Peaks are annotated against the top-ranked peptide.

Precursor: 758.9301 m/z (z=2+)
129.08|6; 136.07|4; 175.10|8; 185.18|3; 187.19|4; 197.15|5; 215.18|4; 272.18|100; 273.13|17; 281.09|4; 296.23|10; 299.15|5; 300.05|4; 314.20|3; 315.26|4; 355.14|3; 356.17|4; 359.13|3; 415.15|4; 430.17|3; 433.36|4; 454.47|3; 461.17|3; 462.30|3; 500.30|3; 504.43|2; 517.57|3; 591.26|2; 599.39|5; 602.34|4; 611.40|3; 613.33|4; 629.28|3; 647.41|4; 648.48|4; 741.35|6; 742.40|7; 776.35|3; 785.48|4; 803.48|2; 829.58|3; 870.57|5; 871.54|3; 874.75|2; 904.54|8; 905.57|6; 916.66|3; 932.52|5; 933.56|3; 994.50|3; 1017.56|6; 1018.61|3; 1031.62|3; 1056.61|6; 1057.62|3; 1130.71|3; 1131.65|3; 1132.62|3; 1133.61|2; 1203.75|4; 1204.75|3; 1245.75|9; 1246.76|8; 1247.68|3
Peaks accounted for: y1 +R (175.10), y2 +P (272.18), y4 +ID (500.30), y5 +L (613.33), y6 +E (742.40), y7 +K (870.57), y8 +W (1056.61), y9 +F (1203.75), y9 2+ (602.34), b2 +IT (215.18), b3 +V (314.20), b5 +FW (647.41), b7 +KE (904.54), b8 +L (1017.56), b9 +I (1130.71), b10 +D (1245.75), b2-H2O (197.15), b3-H2O (296.23), a2 (187.19), a4 (433.36), y7 13C (871.54), b7 13C (905.57), b8 13C (1018.61), y8 13C (1057.62), y9 13C (1204.75), b10 13C (1246.76)
Rank 1: ITVFWKELIDPR, confident
Modifications: none
Elemental formula: C73H113N17O18
Calculated monoisotopic mass: 1515.8449 Da
Mass error: +0.5 ppm
Explained intensity: 61%
Source protein: Coilin (COIL, P38432)
Location: 550-561
Protein's organism: Homo sapiens

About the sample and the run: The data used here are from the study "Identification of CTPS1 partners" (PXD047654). Sample: Homo sapiens. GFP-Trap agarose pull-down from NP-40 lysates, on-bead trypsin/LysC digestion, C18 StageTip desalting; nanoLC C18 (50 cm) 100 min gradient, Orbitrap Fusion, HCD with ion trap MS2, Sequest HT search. Sample conditions: strain: HEK293T; material: cells; extract: GFP-Trap immunoprecipitate, on-bead tryptic digest. Digestion protease: trypsin. The instrument was Orbitrap Fusion, and the fragmentation method was HCD. The fragment scans are low resolution (about ±0.5 m/z).